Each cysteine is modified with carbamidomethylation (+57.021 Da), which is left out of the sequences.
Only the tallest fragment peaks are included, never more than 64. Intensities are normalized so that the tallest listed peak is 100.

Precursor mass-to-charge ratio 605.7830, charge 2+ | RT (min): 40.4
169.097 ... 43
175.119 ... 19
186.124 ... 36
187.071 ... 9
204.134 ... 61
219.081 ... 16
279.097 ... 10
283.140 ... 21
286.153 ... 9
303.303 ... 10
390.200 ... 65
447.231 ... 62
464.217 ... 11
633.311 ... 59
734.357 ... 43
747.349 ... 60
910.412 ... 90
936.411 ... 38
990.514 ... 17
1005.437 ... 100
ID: DGKYDLEGEGK (0.90)
PTMs: none; Chemical formula: C51H79N13O21; Cleavages seen: 4 of 10; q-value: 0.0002; Taxon: Pseudomonas aeruginosa; Observed mass: 1209.551 Da
Fragment matches: y2 at 204.134, y4 at 390.200, y7 at 747.349, y8 at 910.412, b4 at 464.217, y2-H2O at 186.124, b3-H2O at 283.140

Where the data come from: Sample: Pseudomonas aeruginosa PAO1. Conditions of this sample: material: cells; medium: M9 minimal medium; time: 16 h (mid-log phase). The protease used was trypsin. Tandem mass spectra were obtained on Q Exactive.